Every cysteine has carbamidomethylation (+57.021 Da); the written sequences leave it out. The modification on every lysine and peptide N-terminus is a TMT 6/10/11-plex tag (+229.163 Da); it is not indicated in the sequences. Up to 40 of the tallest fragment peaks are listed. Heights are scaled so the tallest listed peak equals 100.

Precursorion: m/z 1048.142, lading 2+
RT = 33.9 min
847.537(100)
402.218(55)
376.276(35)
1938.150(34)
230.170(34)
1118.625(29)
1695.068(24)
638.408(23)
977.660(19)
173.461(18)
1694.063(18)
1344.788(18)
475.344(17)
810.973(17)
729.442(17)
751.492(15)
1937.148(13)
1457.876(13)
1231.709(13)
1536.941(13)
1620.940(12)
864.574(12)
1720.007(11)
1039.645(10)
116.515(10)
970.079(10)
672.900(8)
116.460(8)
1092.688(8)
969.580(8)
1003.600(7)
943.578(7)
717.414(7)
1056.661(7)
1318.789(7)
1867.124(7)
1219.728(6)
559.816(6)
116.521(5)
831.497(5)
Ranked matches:
* GDPFKDIILYVK, probability 99%
PTMs: only the fixed ones
Chemical formula: C92[13C]12H166N17[15N]3O24
Intensity explained: 77%
Backbone bonds with an ion: 8 of 11
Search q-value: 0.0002
Precursor neutral mass: 2094.269 Da
Order not shown by the fragments: G1-D2, P3-K5
Annotated peaks: y(10)++ = 847.537; b(2) = 402.218; y(1) = 376.276; whole tag = 230.170; b(6) = 1118.625; y(10) M+1 = 1695.068; y(3) = 638.408; y(6) = 977.660; y(10) = 1694.063; b(8) = 1344.788; y(2) = 475.344; b(10)++ = 810.973; b(9)++ = 729.442; y(4) = 751.492; b(9) = 1457.876; b(7) = 1231.709; b(10) = 1620.940; y(5) = 864.574; b(11) = 1720.007; b(8)++ = 672.900; y(7) = 1092.688; b(5) = 1003.600; int PFKDII = 943.578; int DPFK = 717.414; b(6)++ = 559.816

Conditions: The sample derives from Homo sapiens. Sample details: material: sperm from semen; clinical group: normal. Protease for the digest: trypsin. Mass spectrometer Orbitrap Fusion, fragmentation HCD.